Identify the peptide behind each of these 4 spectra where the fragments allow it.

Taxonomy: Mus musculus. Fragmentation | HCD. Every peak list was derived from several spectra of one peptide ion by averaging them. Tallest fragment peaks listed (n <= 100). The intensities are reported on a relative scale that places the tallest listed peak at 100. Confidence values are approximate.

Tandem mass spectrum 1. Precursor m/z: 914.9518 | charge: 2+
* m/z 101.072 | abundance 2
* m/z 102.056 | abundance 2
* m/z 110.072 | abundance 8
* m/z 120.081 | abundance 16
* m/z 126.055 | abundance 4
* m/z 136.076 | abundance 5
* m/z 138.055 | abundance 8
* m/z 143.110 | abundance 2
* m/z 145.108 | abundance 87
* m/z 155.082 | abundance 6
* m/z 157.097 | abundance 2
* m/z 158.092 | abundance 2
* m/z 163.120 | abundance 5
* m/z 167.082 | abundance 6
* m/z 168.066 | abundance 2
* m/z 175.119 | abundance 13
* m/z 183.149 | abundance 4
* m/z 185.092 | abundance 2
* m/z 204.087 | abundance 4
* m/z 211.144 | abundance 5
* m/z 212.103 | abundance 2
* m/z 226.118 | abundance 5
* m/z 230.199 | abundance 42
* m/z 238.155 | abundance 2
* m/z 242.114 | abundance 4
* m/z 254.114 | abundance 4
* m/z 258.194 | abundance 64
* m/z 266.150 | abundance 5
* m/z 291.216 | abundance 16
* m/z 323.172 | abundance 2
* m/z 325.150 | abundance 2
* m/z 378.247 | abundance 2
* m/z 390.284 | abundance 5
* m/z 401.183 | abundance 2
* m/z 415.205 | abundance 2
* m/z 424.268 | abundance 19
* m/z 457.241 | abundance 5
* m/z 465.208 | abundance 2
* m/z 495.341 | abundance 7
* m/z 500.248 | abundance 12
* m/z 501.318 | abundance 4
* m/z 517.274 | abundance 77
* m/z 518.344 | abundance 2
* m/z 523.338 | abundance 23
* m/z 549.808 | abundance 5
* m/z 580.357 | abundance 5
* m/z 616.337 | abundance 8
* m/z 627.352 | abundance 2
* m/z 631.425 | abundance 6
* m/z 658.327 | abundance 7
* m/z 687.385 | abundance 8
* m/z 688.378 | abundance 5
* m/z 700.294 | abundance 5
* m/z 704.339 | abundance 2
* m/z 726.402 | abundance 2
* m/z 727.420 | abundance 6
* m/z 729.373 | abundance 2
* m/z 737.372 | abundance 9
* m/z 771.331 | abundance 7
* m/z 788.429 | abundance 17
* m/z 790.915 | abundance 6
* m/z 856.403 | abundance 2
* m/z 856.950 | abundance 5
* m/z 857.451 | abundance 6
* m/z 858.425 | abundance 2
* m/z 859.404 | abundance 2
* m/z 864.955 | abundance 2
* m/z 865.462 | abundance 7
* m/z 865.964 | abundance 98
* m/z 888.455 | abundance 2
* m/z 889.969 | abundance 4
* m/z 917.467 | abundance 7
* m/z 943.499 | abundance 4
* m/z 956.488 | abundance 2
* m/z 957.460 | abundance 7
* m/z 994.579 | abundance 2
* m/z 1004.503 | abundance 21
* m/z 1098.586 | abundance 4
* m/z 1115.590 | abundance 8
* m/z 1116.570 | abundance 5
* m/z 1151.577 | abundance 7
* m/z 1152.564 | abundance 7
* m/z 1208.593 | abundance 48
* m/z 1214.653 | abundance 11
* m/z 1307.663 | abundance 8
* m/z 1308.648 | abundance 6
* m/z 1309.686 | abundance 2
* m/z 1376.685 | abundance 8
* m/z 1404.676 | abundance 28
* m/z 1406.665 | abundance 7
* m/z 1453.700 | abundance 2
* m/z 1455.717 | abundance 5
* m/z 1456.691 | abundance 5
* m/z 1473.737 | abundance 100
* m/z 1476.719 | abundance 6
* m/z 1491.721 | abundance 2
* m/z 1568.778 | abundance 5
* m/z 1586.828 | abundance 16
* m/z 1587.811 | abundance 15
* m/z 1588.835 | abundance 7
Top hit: [+144.1021]-LPS[+79.9663]VGFSETAVPGSTR
ID confidence: high
Assigned peaks: 1473.74 = y15-H3PO4, 865.96 = precursor-H3PO4++, 145.11 = intact tag, 517.27 = y5, 258.19 = b1, 1208.59 = y12, 230.20 = a1, 523.34 = b4-H3PO4, 1004.50 = y10, 424.27 = b3-H3PO4, 788.43 = y8, 120.08 = F immonium, 175.12 = y1, 500.25 = y5-NH3, 1214.65 = b11-H3PO4, 737.37 = y15-H3PO4++, 1307.66 = y13, 1115.59 = b10-H3PO4, 687.39 = y7, 616.34 = y6, 1376.69 = y14-H3PO4, 917.47 = y9, 1151.58 = y11, 1152.56 = y11 isotope, 155.08 = int(PG), 727.42 = b6-H3PO4, 1308.65 = y13 isotope, 580.36 = b5-H3PO4, 688.38 = y7 isotope, 242.11 = int(PGS), 943.50 = b8-H3PO4, 157.10 = int(VG), 158.09 = y1-NH3, 102.06 = E immonium

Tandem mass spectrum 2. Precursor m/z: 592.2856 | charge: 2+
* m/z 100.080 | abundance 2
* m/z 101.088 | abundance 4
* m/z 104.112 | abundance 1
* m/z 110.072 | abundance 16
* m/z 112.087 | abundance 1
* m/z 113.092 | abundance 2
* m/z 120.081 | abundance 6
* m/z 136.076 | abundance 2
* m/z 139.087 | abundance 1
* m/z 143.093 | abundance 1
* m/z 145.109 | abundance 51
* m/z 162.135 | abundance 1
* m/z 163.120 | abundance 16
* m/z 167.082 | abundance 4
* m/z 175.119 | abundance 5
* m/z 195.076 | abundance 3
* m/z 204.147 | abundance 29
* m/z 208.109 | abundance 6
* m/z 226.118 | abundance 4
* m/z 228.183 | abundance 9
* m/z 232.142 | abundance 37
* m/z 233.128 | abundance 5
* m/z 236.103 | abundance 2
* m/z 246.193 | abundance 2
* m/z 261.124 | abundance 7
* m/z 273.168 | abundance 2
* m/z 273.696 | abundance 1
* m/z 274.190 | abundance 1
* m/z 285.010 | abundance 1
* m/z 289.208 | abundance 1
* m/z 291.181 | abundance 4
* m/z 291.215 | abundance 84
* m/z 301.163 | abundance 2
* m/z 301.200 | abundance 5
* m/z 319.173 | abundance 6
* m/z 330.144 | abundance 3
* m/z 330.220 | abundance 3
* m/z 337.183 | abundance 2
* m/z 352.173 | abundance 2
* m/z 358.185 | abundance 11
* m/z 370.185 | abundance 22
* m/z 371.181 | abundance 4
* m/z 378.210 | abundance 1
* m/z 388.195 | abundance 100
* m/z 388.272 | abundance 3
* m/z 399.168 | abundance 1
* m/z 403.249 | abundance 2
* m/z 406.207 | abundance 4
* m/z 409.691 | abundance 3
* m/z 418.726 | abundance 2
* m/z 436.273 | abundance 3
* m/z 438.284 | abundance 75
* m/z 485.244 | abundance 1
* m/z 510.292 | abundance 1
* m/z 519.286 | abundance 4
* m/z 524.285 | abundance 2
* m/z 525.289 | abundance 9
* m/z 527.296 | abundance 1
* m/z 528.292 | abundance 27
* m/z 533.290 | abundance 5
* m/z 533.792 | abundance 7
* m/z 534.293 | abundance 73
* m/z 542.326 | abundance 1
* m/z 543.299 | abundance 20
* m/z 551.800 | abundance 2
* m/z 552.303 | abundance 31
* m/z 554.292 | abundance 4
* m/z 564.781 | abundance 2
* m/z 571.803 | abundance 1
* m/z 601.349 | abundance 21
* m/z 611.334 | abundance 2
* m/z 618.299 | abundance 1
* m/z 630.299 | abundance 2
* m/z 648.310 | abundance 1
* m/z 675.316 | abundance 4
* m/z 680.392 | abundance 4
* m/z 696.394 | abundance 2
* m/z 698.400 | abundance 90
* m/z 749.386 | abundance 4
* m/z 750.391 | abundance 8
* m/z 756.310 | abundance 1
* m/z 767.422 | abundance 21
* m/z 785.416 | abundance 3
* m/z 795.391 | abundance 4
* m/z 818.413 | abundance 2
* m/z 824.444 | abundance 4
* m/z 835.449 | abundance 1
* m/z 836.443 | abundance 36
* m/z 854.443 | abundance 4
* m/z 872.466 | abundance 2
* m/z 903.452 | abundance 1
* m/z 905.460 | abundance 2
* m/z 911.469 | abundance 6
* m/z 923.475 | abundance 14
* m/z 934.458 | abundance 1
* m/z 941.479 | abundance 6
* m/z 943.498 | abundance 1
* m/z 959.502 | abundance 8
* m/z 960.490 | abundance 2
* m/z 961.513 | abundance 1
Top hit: [+144.1021]-SSS[+79.9663]PYFK[+144.1021]
ID confidence: high
Assigned peaks: 388.20 = b3-H3PO4, 698.40 = y4, 291.22 = y1, 438.28 = y2, 145.11 = intact tag, 232.14 = b1, 204.15 = a1, 601.35 = y3, 767.42 = y5-H3PO4, 543.30 = precursor-H3PO4++, 261.12 = int(PY), 319.17 = b2, 120.08 = F immonium, 233.13 = int(PY-CO), 291.18 = a2, 680.39 = y4-H2O, 136.08 = Y immonium, 301.16 = b2-H2O, 648.31 = b5-H3PO4, 274.19 = y1-NH3, 485.24 = b4-H3PO4

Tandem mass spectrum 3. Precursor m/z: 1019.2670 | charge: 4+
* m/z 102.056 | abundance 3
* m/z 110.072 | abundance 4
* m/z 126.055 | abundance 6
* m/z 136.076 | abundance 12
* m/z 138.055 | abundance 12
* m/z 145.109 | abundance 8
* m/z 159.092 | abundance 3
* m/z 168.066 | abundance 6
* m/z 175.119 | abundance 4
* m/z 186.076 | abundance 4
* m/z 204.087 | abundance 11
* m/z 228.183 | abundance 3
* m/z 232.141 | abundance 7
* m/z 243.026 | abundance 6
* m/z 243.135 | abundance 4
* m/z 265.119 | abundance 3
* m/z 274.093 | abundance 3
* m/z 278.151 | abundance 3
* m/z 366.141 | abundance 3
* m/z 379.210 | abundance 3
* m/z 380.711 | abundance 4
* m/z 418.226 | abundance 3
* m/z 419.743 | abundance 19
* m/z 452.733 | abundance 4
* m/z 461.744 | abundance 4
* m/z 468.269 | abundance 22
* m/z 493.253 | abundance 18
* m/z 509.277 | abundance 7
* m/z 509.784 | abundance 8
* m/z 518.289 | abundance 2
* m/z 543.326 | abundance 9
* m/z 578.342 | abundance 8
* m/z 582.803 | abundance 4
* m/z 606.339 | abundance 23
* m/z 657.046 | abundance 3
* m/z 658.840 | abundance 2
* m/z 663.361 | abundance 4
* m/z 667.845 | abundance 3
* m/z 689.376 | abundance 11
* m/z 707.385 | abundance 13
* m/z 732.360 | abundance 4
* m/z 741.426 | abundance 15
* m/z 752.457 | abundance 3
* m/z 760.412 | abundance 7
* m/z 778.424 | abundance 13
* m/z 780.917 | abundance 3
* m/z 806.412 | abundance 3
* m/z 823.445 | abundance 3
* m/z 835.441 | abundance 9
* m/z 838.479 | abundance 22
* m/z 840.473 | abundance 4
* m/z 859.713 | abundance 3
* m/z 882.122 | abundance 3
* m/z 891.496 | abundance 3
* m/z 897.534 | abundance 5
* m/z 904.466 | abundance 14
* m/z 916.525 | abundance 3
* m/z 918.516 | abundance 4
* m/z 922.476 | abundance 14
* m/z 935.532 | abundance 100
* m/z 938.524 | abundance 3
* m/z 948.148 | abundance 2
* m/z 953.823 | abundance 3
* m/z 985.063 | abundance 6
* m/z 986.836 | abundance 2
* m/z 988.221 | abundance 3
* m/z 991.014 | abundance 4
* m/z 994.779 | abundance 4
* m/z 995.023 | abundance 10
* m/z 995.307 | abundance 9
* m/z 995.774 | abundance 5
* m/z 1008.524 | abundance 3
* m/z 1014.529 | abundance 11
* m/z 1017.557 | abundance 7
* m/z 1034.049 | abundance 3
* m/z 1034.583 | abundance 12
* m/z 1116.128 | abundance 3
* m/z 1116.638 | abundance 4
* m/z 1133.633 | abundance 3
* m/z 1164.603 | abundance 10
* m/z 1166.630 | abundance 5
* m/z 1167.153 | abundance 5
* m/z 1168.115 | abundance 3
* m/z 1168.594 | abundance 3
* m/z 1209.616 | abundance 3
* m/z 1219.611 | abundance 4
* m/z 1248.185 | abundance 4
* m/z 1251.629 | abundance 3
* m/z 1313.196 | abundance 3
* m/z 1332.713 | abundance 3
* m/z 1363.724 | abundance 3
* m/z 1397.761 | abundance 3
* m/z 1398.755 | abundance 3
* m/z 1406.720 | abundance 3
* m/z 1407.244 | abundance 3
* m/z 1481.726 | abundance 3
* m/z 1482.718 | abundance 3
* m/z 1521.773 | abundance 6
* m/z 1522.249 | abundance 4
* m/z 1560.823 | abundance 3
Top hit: [+144.1021]-SFNLTAGSLESTEYTYVHK[+144.1021]VQGTGVT[+79.9663]PPPTPLGTR
ID confidence: medium
Close rivals: [+144.1021]-SFNLTAGSLESTEYTYVHK[+144.1021]VQGT[+79.9663]GVTPPPTPLGTR (very low)
The fragments leave the site open.
Assigned peaks, assuming the first: 935.53 = y9, 606.34 = b4, 838.48 = y8, 468.27 = y9++, 419.74 = y8++, 493.25 = b3, 741.43 = y7, 922.48 = b8, 904.47 = b8-H2O, 778.42 = b6, 707.39 = b5, 136.08 = Y immonium, 689.38 = b5-H2O, 1164.60 = b10, 995.02 = precursor-H3PO4++++ isotope, 835.44 = b7, 543.33 = y5, 145.11 = intact tag, 509.78 = y10-H3PO4++, 578.34 = a4, 232.14 = b1, 760.41 = b6-H2O, 1017.56 = b9-H2O, 985.06 = y18-H3PO4++, 175.12 = y1, 110.07 = H immonium, 1116.64 = y20-H3PO4++ isotope, 994.78 = precursor-H3PO4++++, 1248.19 = y22-H3PO4++, 243.14 = int(LE), 1482.72 = b13 isotope, 1481.73 = b13, 882.12 = b21+++, 1251.63 = b11, 953.82 = b24+++, 916.53 = y17-H3PO4++, 102.06 = E immonium, 806.41 = b19+++, 265.12 = int(YT), 379.21 = b2, 1116.13 = y20-H3PO4++, 1034.05 = y18++, 986.84 = b25+++

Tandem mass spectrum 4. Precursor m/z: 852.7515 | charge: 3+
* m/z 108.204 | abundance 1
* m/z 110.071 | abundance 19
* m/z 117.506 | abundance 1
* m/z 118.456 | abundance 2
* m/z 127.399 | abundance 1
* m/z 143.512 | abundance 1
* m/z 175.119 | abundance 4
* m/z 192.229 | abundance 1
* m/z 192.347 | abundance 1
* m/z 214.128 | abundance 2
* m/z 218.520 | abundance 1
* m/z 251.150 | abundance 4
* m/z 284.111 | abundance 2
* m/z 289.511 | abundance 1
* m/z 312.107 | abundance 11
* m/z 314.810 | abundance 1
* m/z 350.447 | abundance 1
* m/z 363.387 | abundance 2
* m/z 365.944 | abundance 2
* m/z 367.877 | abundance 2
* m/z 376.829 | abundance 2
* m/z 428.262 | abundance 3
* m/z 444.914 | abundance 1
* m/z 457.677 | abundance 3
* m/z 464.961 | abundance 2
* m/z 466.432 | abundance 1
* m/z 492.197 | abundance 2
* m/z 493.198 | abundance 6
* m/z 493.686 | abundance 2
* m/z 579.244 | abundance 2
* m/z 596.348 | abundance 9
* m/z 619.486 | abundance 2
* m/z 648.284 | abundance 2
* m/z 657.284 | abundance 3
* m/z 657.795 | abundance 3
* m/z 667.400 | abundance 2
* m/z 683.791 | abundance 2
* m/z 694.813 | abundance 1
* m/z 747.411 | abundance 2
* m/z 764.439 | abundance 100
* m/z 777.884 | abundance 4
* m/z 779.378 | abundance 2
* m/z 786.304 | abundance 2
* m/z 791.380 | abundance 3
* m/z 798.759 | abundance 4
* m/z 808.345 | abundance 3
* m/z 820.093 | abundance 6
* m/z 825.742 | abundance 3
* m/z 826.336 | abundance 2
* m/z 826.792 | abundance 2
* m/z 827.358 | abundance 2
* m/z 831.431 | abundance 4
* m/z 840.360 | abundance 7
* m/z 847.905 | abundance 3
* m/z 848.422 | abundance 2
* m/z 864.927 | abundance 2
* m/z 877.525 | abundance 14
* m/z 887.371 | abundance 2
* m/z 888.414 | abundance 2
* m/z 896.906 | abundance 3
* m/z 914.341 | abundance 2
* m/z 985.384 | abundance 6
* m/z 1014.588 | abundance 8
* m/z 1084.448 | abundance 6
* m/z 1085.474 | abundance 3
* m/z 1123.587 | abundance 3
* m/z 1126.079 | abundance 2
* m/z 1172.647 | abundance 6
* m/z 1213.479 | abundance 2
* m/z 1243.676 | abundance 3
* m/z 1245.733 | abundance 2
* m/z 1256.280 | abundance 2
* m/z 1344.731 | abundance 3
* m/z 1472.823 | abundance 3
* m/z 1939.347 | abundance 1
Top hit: [+144.1021]-S[+79.9663]PTM[+15.9949]EQAVQTASAHLPAPAPVGR
ID confidence: high
Assigned peaks: 764.44 = y8, 110.07 = H immonium, 877.53 = y9, 312.11 = b1, 596.35 = y6, 1014.59 = y10, 840.36 = b14++, 1172.65 = y12, 820.09 = precursor-H3PO4+++, 1084.45 = b8, 985.38 = b7, 251.15 = int(HL), 175.12 = y1, 1344.73 = y14, 1472.82 = y15, 428.26 = y4, 1243.68 = y13, 847.91 = b15-H3PO4++, 896.91 = b15++, 791.38 = b14-H3PO4++, 284.11 = a1, 914.34 = b6, 492.20 = b3-H2O, 667.40 = y7, 214.13 = y2-H2O, 747.41 = y8-NH3